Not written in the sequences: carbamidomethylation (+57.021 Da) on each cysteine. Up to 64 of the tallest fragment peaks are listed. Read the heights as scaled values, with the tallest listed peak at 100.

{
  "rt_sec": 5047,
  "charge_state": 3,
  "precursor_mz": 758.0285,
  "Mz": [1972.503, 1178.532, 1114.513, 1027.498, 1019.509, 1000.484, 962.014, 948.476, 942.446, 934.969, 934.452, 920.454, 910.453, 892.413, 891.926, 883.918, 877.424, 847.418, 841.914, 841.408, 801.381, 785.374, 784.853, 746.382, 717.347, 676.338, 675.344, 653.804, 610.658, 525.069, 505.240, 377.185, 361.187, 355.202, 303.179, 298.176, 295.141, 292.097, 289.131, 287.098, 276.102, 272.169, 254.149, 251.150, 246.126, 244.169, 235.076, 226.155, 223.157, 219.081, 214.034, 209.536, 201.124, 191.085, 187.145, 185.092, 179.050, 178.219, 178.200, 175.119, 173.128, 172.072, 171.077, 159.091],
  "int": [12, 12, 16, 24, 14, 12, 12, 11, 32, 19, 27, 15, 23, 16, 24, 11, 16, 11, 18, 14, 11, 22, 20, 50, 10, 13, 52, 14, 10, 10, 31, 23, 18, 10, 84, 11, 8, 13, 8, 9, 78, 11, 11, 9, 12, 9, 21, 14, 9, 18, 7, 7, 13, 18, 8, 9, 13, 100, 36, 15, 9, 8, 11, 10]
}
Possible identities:
#1 SMGITTLFDKNGNM(+15.99)AGISDQR (99%)
Molecular formula: C93H154N28O34S2
Monoisotopic mass: 2271.0624 Da
Precursor error: +0.6 ppm
Explained intensity: 44%
Backbone bonds with an ion: 13 of 20
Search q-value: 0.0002
Source protein: Heparin cofactor 2 (SERPIND1, F6XIG8)
Location: 411-431
Neutral mass: 2271.064 Da
Order not fixed by the main ion series: S1-M2, F8-D9, N11-M14, G16-I17, S18-D19
Fragment matches: 175.119 = y1, 191.085 = a2, 219.081 = b2, 276.102 = b3, 303.179 = y2, 505.240 = y4, 653.804 = y12^2+, 675.344 = y6, 746.382 = y7, 784.853 = y14^2+, 841.408 = y15^2+, 841.914 = y15^2+ M+1, 891.926 = y16^2+, 910.453 = y17-64^2+, 942.446 = y17^2+, 1000.484 = y10-64, 1027.498 = y19^2+, 1178.532 = y11

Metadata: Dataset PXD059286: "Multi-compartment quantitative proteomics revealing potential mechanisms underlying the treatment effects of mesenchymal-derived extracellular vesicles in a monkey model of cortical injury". The sample under study is from Macaca mulatta. The sample: material: depleted plasma; health: cortical injury of primary motor cortex; time: 14 days after injury (before second infusion). Protease used: trypsin. Recorded with HCD fragmentation (instrument: Orbitrap Fusion Lumos).